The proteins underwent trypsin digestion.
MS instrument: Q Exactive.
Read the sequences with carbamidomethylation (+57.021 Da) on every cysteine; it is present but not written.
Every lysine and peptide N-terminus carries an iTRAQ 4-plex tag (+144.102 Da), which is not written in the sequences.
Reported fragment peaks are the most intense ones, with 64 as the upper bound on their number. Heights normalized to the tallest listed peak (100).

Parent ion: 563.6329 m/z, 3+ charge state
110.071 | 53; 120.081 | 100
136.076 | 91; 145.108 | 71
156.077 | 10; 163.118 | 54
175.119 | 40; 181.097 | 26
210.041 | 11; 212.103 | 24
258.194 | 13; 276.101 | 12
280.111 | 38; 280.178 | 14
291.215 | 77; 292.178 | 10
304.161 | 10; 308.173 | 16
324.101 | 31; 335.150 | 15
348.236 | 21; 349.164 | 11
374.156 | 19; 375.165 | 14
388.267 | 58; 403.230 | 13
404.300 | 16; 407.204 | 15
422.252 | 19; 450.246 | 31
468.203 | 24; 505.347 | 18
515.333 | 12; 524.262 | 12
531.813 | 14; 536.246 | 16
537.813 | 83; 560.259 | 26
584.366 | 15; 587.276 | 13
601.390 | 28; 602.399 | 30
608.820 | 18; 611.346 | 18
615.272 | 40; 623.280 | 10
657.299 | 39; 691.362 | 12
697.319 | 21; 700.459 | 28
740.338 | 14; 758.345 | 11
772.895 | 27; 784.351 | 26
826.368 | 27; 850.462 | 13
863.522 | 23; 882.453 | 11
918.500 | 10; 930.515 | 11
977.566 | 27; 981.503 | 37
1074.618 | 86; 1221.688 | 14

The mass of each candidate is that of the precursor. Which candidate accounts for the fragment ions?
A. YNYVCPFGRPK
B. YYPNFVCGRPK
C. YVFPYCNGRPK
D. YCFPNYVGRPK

Final answer: D, YCFPNYVGRPK.

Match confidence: 0.99
Interpreted peaks:
* 291.22 = y1
* 388.27 = y2
* 601.39 = y4
* 700.46 = y5
* 863.52 = y6
* 977.57 = y7
* 1074.62 = y8
* 537.81 = y8++
* 1221.69 = y9
* 611.35 = y9++
* 691.36 = y10++
* 308.17 = b1
* 468.20 = b2
* 615.27 = b3
* 826.37 = b5
* 584.37 = y4-NH3
* 280.18 = a1
* 587.28 = a3
* 212.10 = int PN
* 375.17 = int PNY
* 120.08 = imm. F
* 136.08 = imm. Y
* 145.11 = tag ion